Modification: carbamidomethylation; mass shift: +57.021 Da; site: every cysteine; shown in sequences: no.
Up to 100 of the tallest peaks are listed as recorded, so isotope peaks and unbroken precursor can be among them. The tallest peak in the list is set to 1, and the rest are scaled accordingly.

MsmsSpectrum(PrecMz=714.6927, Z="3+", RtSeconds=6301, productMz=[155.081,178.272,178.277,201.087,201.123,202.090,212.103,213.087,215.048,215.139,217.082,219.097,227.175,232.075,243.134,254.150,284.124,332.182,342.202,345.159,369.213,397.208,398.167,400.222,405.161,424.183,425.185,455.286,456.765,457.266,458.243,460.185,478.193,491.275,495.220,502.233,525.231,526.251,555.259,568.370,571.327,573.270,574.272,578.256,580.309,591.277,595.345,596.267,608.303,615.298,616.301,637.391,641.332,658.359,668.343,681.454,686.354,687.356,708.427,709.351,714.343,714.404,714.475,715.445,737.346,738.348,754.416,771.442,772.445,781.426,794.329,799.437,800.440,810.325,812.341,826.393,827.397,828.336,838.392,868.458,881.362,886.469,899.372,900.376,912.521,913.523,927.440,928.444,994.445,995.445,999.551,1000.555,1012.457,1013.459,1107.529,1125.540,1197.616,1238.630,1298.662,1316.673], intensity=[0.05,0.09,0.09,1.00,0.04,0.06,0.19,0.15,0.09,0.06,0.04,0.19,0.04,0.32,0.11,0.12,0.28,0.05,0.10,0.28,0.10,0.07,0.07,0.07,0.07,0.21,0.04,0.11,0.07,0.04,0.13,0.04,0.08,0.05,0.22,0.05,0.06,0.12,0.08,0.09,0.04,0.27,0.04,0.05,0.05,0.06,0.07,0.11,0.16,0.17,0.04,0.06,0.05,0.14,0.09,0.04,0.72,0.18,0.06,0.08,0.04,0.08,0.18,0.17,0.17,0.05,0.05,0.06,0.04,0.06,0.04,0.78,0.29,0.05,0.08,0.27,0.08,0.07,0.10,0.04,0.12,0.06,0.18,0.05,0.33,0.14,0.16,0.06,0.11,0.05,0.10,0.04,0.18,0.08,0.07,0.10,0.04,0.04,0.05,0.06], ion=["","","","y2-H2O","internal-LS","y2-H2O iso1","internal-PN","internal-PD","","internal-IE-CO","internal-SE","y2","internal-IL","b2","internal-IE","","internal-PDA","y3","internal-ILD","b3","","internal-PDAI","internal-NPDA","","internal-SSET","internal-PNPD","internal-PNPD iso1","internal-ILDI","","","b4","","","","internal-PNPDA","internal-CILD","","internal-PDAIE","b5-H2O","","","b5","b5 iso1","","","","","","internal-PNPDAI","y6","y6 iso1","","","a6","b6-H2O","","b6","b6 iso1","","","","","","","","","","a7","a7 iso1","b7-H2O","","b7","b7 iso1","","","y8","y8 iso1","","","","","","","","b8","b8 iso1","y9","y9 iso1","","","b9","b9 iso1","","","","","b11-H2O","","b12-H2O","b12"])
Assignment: ACILDILLSSETPNPDAIEA
Conf.: confident, 99%
Close rivals: nothing close
PTMs: only the fixed ones
Elemental formula: C92H152N22O34S
Matched intensity: 69%
Bond coverage: 13 of 19
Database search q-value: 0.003
Protein: DNA replication regulator SLD3 (SLD3, P53135)
Organism: Saccharomyces cerevisiae
Neutral mass: 2141.056 Da
Termini: one end was not made by the enzyme

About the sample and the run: Sample species: Saccharomyces cerevisiae. Sample conditions: run type: fraction series; material: purified MCM2-7 double hexamer-Sld3/Sld7 protein complex; treatment: BS3 crosslinking; dose: 5 mM BS3; extract: tryptic peptides, size exclusion enriched crosslinked peptides; fraction: SEC fraction 7. The digestion used trypsin. What were the spectra measured on? Orbitrap Fusion Lumos.